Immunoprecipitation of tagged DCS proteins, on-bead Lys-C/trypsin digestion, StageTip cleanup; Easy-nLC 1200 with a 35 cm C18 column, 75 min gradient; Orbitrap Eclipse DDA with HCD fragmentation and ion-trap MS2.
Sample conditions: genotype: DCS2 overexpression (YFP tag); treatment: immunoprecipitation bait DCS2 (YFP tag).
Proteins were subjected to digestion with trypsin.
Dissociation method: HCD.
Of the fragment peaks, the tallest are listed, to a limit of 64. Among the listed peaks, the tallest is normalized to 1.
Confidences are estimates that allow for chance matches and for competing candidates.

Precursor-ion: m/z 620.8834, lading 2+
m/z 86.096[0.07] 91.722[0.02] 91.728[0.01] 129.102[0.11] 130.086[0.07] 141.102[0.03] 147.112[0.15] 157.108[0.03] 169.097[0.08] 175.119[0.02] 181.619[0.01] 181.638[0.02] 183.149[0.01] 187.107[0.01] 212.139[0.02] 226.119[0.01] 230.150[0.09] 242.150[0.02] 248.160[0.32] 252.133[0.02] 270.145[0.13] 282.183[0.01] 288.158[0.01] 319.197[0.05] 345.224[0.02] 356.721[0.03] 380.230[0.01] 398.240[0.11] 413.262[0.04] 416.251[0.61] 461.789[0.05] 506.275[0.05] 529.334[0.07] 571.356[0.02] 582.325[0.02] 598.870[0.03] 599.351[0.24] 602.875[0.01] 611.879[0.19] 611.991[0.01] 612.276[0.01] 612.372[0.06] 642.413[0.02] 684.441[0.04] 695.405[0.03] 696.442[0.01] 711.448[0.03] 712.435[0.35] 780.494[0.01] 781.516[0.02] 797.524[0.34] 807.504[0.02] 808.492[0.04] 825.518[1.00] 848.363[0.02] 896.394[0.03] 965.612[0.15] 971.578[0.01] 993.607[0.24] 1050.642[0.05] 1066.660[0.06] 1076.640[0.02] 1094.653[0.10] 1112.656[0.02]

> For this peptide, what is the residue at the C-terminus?
Residue: lysine (K).

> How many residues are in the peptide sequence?
11 amino acid residues.

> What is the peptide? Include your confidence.
RIVTEILPATK (0.99)

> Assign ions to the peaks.
  147.11 y1
  248.16 y2
  319.20 y3
  416.25 y4
  529.33 y5
  642.41 y6
  971.58 y9
  599.35 b5
  712.44 b6
  356.72 b6^2+
  825.52 b7
  413.26 b7^2+
  461.79 b8^2+
  993.61 b9
  1094.65 b10
  129.10 y1-H2O
  130.09 y1-NH3
  230.15 y2-H2O
  398.24 y4-H2O
  582.33 b5-NH3
  695.41 b6-NH3
  807.50 b7-H2O
  808.49 b7-NH3
  1076.64 b10-H2O
  571.36 a5
  684.44 a6
  797.52 a7
  965.61 a9
  1066.66 a10
  611.88 p-H2O^2+
  612.37 p-NH3^2+
  141.10 int(PA-CO)
  169.10 int(PA)
  252.13 int(PAT-H2O)
  270.15 int(PAT)
  282.18 int(LPA)
  86.10 immonium L/I

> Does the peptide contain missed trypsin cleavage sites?
Yes, 1; the enzyme did not cut after R1.

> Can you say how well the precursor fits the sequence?
Expected m/z 620.8848; deviation -2.3 ppm.

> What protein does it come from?
Peptide methionine sulfoxide reductase A4, chloroplastic (MSR4, P54150), residues 212 to 222.

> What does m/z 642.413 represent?
The peak at m/z 642.413 is assigned to y6, which represents the last 6 residues (ILPATK), charge 1+.